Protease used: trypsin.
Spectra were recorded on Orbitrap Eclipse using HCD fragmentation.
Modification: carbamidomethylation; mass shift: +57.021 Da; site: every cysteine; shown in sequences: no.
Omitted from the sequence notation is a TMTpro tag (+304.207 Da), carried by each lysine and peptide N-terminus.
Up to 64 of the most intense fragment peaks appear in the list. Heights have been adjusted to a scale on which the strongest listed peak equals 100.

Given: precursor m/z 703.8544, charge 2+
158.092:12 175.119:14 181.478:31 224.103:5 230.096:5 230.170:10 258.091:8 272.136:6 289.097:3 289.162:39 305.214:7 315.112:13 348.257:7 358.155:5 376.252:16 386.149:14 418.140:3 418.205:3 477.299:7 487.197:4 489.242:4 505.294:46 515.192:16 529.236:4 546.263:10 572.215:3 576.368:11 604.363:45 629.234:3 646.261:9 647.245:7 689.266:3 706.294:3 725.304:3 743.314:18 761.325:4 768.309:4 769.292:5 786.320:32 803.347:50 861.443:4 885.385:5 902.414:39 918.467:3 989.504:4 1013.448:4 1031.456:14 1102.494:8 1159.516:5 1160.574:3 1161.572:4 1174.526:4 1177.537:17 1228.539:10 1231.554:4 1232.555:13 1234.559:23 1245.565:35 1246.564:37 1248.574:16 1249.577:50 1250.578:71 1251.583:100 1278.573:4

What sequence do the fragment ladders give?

Precursor record: m/z 703.8544 | charge 2+ | neutral mass 1405.694 Da.

y fragments, read from the C-terminus, starting with one water and one proton (19.018):
y1 175.119: +156.101 = R
y ion 289.162: +114.043 = perhaps N, or G + G
y ion 418.205: +129.043 = E
y ion 489.242: +71.037 = A
y ion 546.263: +57.021 = G
y ion 706.294: +160.031 = C(+57.02)
y ion 803.347: +97.053 = P
y ion 902.414: +99.067 = V
y ion 1031.456: +129.042 = E
Remainder from the last y ion to MH+: 375.25 = A with the terminal +304.21

Take a proton (1.007) as the start and read the b series from the N-terminus:
b1 376.252: +375.245 = A with the terminal +304.21
b2 505.294: +129.042 = E
b3 604.363: +99.069 = V
b5 861.443: +257.080 = a gap that fits C(+57.02) + P (order open)
b6 918.467: +57.024 = G
b7 989.504: +71.037 = A

What the steps support is AEVPCGAE{114.043}R; they leave the rest open.

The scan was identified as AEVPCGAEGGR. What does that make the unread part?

GG accounts for the 114.043 gap (calc. 114.043).
Calculated mass 1405.694 Da; observed 1405.694 Da.

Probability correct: 0.99
Peak labels: 158.092 (y1-NH3) | 175.119 (y1) | 272.136 (y3-NH3) | 289.097 (int CGA) | 289.162 (y3) | 305.214 (tag ion) | 315.112 (int PCG) | 348.257 (a1) | 376.252 (b1) | 386.149 (int PCGA) | 418.140 (int CGAE) | 418.205 (y4) | 477.299 (a2) | 489.242 (y5) | 505.294 (b2) | 515.192 (int PCGAE) | 529.236 (y6-NH3) | 546.263 (y6) | 572.215 (int PCGAEG) | 576.368 (a3) | 604.363 (b3) | 689.266 (y7-NH3) | 706.294 (y7) | 786.320 (y8-NH3) | 803.347 (y8) | 861.443 (b5) | 885.385 (y9-NH3) | 902.414 (y9) | 918.467 (b6) | 989.504 (b7) | 1013.448 (y10-H2O) | 1031.456 (y10)